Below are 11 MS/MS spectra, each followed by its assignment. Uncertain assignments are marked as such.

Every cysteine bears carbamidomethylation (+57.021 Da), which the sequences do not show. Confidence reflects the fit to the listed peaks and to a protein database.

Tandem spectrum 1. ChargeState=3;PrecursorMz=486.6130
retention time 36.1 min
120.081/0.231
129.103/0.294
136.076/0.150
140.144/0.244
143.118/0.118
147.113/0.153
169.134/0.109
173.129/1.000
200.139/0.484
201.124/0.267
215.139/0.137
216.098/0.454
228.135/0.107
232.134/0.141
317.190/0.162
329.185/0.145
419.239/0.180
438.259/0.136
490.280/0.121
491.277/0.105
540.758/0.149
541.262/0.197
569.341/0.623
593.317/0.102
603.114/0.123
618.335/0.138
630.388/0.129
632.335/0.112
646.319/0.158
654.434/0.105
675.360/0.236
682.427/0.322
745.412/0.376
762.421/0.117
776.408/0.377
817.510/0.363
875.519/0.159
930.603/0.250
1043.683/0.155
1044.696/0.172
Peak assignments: 419.239 y3, 490.280 y4, 618.335 y5, 675.360 y6, 776.408 y7, 569.341 b5, 682.427 b6, 593.317 y11-NH3^2+, 654.434 a6, 120.081 F immonium
Putative peptide: RVELAITGQAPFR
Conf.: confident, 99%

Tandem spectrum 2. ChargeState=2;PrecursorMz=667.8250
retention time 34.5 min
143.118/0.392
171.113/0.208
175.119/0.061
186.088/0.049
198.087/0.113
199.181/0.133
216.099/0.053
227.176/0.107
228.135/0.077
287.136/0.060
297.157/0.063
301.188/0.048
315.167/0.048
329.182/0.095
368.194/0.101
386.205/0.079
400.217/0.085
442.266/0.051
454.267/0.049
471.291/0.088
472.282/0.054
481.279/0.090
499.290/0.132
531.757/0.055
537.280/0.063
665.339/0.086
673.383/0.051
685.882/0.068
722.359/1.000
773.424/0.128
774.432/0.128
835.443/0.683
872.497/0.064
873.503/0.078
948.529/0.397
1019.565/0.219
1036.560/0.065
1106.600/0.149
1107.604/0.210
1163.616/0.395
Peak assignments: 472.282 y4, 186.088 b2, 454.267 y4-H2O
Putative peptide: GQFCLQEPDLK
Conf.: possible, 60%

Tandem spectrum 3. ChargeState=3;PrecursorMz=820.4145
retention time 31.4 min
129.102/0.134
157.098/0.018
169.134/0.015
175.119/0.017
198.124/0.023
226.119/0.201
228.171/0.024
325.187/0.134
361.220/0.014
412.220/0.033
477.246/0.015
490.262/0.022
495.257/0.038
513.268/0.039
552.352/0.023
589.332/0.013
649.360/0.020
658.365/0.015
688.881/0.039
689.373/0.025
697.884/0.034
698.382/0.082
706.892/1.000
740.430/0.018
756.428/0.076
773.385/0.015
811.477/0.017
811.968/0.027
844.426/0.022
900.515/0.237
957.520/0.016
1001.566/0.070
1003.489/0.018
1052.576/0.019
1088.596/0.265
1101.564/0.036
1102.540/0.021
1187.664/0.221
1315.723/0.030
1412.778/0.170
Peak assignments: 175.119 y1, 773.385 y7, 844.426 y8, 957.520 y9, 1003.489 y18^2+, 1101.564 y20^2+, 157.098 b2, 129.102 a2
Putative peptide: GVTPVYFDSHKDGVIAANEAVNR
Conf.: probable, 90%

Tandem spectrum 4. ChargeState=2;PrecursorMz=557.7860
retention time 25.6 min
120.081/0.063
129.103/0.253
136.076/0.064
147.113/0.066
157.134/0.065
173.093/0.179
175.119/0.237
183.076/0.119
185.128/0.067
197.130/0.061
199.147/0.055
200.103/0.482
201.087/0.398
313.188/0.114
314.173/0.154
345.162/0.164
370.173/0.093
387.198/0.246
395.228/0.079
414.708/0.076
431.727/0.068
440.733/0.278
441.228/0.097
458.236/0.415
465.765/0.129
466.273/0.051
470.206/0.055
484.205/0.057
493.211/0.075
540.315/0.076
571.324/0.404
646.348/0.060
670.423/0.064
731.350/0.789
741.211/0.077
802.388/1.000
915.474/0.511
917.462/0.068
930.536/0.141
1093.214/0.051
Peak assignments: 175.119 y1, 387.198 y3, 458.236 y4, 571.324 y5, 731.350 y6, 802.388 y7, 915.474 y8, 200.103 b2, 313.188 b3, 370.173 y3-NH3, 183.076 b2-NH3, 157.134 int. IA-CO, 185.128 int. IA, 345.162 int. IAC
Putative peptide: AQIACLAPDR
Conf.: confident, 99%

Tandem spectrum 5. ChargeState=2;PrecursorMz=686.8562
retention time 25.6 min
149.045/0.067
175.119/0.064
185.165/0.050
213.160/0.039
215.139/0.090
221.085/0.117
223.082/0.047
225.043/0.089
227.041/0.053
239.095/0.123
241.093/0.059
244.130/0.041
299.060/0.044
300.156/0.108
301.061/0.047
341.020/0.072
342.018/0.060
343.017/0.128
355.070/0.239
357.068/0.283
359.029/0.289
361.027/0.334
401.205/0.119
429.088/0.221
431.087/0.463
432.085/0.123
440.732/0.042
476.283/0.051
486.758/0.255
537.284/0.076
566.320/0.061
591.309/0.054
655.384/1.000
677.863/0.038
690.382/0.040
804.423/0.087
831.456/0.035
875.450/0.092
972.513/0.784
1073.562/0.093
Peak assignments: 175.119 y1, 476.283 y4, 591.309 y5, 690.382 y6, 804.423 y7, 972.513 y9, 486.758 y9^2+, 1073.562 y10, 537.284 y10^2+, 300.156 b3, 401.205 b4
Putative peptide: ADITPANVDTVTR
Conf.: confident, 99%

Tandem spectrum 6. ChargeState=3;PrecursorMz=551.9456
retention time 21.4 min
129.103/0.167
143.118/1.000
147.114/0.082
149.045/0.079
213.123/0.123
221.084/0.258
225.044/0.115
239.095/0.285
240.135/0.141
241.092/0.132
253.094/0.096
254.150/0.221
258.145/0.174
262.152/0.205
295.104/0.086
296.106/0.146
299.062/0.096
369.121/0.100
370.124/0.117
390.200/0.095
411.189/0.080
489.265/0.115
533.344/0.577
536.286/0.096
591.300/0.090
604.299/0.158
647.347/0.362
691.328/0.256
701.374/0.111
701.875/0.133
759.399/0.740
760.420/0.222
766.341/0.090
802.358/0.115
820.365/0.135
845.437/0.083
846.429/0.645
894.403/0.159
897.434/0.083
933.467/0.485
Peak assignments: 147.114 y1, 647.347 y5, 701.374 y12^2+, 253.094 b2, 536.286 b5, 766.341 b7, 894.403 b8, 129.103 y1-H2O, 701.875 y12^2+ M+1
Putative peptide: DHGLIDDQISEQRK
Conf.: probable, 90%

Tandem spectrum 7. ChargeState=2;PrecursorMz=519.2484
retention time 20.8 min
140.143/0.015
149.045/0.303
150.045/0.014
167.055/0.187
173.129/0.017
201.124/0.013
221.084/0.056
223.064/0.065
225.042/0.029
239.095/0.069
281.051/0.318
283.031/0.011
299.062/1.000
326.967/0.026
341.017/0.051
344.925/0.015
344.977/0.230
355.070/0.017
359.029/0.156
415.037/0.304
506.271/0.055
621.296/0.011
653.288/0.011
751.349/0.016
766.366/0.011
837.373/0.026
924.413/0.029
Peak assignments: 506.271 y4, 621.296 y5, 837.373 y7, 924.413 y8, 201.124 b2, 173.129 a2
Putative peptide: LSSEDPSFR
Conf.: probable, 90%

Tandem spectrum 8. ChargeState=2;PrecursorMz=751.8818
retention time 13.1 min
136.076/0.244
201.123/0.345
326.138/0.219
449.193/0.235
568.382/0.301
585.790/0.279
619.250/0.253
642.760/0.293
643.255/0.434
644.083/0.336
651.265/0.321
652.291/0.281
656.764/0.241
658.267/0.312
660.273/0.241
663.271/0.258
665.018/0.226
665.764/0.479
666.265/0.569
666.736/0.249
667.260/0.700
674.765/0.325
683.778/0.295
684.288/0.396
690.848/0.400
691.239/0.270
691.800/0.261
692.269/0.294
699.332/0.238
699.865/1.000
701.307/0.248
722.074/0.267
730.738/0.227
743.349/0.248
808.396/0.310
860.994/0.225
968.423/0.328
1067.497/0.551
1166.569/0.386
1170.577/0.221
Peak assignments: 808.396 y7, 968.423 y8, 1067.497 y9, 1166.569 y10, 136.076 Y immonium
Putative peptide: KAHVVCPYSNATR
Conf.: probable, 90%

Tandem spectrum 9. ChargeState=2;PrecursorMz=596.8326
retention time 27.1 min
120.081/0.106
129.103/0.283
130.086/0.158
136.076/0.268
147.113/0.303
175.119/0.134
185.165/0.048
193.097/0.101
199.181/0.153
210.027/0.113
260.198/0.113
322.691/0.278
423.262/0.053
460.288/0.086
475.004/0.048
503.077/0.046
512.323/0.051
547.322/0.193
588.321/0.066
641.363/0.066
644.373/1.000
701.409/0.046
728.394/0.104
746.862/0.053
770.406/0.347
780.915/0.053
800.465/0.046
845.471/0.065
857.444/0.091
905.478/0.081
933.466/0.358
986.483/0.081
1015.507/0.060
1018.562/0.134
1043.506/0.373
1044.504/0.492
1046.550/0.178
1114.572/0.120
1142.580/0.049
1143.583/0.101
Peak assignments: 147.113 y1, 260.198 y2, 423.262 y3, 641.363 b5, 770.406 b6, 933.466 b7, 1046.550 b8, 129.103 y1-H2O, 130.086 y1-NH3, 905.478 a7, 1018.562 a8, 588.321 p-NH3^2+, 136.076 Y immonium
Putative peptide: LREELEYLK
Conf.: confident, 99%

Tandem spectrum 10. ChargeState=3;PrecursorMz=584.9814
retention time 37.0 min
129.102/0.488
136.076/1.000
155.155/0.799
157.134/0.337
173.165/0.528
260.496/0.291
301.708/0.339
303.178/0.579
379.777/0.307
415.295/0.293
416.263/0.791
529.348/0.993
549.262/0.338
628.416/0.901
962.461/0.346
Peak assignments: 303.178 y3, 416.263 y4, 529.348 y5, 628.416 y6, 962.461 b9, 157.134 a2, 136.076 Y immonium
Putative peptide: LADEKGGQYYVILAGR
Conf.: possible, 60%
Also possible: LADEKGGQYYVIIAGR [unlikely, 30%]
The sequence fits with Ile and with Leu.

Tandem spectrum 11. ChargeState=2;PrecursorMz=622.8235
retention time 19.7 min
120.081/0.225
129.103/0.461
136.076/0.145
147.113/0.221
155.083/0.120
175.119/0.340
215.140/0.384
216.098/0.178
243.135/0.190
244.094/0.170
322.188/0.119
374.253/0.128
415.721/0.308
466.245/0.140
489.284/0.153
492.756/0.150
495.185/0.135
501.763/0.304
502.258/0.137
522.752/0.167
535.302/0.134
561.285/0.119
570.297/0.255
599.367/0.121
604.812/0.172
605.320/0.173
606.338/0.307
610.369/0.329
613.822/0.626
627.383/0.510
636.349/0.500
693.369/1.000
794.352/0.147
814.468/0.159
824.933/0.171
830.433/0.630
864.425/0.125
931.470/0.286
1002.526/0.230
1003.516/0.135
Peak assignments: 175.119 y1, 535.302 y4, 606.338 y5, 693.369 y6, 830.433 y7, 415.721 y7^2+, 931.470 y8, 466.245 y8^2+, 1002.526 y9, 501.763 y9^2+, 243.135 b2, 492.756 y9-H2O^2+, 215.140 a2, 613.822 p-H2O^2+, 120.081 F immonium
Putative peptide: ELATHSAFVNR
Conf.: confident, 99%

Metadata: enzyme=trypsin. Spectra were acquired by HCD fragmentation; the instrument was LTQ Orbitrap Elite.